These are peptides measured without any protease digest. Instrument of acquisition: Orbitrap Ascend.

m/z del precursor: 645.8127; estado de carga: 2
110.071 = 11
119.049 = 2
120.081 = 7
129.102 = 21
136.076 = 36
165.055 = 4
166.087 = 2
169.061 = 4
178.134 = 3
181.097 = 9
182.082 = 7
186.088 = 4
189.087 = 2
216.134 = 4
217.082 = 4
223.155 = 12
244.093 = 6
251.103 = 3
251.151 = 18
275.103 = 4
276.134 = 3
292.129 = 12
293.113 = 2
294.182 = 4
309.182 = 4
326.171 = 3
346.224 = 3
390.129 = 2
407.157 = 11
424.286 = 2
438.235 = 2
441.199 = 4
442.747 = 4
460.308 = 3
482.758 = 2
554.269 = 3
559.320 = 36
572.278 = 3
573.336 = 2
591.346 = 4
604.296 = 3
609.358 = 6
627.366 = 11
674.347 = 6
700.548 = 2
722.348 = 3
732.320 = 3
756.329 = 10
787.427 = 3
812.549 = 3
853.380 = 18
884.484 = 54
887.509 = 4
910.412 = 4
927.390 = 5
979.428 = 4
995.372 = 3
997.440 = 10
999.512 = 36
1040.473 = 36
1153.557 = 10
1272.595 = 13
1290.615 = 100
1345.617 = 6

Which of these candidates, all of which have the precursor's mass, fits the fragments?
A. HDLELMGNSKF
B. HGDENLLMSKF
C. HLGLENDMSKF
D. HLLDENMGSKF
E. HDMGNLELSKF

(D)

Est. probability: 0.99
Peak annotations: 110.07: imm H; 120.08: imm F; 166.09: y1; 223.16: a2; 251.15: b2; 276.13: y5-H2O++; 294.18: y2; 346.22: b3-H2O; 438.24: y4; 554.27: b10-H2O++; 722.35: b6; 910.41: b8; 927.39: y8; 979.43: b9-H2O; 997.44: b9; 1040.47: y9; 1153.56: y10; 1290.62: precursor